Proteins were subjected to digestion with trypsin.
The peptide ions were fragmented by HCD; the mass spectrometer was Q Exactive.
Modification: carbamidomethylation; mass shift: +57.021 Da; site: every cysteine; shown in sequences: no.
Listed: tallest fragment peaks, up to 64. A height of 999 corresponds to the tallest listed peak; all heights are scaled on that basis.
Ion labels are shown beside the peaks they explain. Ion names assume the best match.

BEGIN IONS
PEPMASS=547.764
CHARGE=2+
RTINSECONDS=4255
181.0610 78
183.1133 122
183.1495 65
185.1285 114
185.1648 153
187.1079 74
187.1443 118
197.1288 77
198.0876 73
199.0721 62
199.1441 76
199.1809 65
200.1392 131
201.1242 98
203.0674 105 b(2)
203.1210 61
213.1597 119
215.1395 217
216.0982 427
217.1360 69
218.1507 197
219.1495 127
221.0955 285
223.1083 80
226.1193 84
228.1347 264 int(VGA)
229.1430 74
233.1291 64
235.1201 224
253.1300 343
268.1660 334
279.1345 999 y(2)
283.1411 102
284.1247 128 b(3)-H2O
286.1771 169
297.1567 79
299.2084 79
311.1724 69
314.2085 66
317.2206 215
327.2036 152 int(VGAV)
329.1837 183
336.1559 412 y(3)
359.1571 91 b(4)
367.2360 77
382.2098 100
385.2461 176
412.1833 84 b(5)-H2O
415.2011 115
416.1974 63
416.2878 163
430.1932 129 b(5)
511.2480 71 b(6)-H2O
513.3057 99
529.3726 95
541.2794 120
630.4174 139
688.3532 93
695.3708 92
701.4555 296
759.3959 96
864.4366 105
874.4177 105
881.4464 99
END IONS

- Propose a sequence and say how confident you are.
  - DSVGAVVMGPY - 99%

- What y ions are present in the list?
  y2 and y3.

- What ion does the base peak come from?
  m/z 279.1345 is labelled y(2), which refers to the last 2 residues (PY), charge 1+.

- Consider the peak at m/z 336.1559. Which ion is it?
  Peak at m/z 336.1559, assigned y(3): the last 3 residues (GPY), charge 1+.